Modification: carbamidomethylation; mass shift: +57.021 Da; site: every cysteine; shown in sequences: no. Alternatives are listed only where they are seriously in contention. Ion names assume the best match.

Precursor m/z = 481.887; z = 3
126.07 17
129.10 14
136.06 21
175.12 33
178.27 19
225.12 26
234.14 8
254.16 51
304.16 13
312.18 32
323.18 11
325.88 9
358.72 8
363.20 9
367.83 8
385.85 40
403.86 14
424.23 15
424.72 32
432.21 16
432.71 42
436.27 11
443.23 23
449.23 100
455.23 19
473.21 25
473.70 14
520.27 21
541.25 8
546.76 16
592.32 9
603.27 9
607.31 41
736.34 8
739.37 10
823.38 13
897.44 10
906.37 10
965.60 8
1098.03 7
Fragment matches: 175.12 is y1; 312.18 is y2; 225.12 is y3^2+; 520.27 is y4; 607.31 is y5; 304.16 is y5^2+; 736.34 is y6; 823.38 is y7; 254.16 is b2; 432.21 is y3-NH3; 546.76 is y10-H3PO4^2+; 323.18 is b3-H3PO4; 436.27 is b4-H3PO4; 603.27 is b5-H2O; 739.37 is b7-H3PO4; 906.37 is b8-H2O; 897.44 is b9-H3PO4
Best candidate: RPS[Phospho]LSSESAHHR
Confidence: high, 95%
Formula: C55H91N22O22P
Theoretical neutral mass: 1442.6416 Da
Matched intensity: 42%
Backbone bonds with an ion: 8 of 11
Stretches of unproven order: R1-P2, S3-S5

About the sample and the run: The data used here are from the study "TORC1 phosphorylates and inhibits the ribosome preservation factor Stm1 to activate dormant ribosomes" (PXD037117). Species listed for the study: Saccharomyces cerevisiae and Homo sapiens. Sample details: extract: phosphopeptides (Fe(III)-IMAC enrichment). The mass spectrometer was Orbitrap Fusion Lumos.